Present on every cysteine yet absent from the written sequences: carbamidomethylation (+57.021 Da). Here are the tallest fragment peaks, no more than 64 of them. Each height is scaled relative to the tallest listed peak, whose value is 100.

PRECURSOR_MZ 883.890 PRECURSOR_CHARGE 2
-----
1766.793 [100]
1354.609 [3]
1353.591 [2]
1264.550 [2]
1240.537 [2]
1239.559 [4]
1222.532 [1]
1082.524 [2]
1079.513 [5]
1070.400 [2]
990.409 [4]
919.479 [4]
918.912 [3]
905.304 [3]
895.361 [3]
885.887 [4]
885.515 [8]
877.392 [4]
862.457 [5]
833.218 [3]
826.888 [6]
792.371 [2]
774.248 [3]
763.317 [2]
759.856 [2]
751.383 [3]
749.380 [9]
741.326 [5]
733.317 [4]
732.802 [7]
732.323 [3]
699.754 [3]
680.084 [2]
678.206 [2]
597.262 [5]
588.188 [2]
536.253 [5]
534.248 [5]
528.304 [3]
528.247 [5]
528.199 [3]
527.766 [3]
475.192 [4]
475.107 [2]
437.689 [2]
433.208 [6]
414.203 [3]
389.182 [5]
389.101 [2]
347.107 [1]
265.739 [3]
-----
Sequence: DAVQNCCGISKTEER
Assignment confidence: almost certain
Alternatives: none
Modified residues: only the fixed ones
Molecular formula: C68H115N23O28S2
Monoisotopic mass: 1765.7723 Da
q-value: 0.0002
Protein match: Cartilage intermediate layer protein 1 (CILP, O75339)
Residues: 449-463
Species: Homo sapiens
Precursor neutral mass: 1765.765 Da
Order not shown by the fragments: D1-V3, S10-K11, E14-R15
Peak labels: 414.203 b_4+, 433.208 y_3+, 528.247 b_5+, 534.248 y_4+, 732.323 b_13++, 732.802 y_12-NH3++, 741.326 y_12++, 749.380 y_6+, 862.457 y_7+, 919.479 y_8+, 1079.513 y_9+, 1222.532 y_10-NH3+, 1239.559 y_10+, 1353.591 y_11+, 1766.793 p+

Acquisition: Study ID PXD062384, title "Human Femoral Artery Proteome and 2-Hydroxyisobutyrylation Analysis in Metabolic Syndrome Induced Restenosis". The sample was taken from Homo sapiens. The proteins underwent trypsin digestion. Acquisition was done on timsTOF Pro. Peaks come from MaxQuant's processed lists, in which most multiply charged fragments are given as 1+.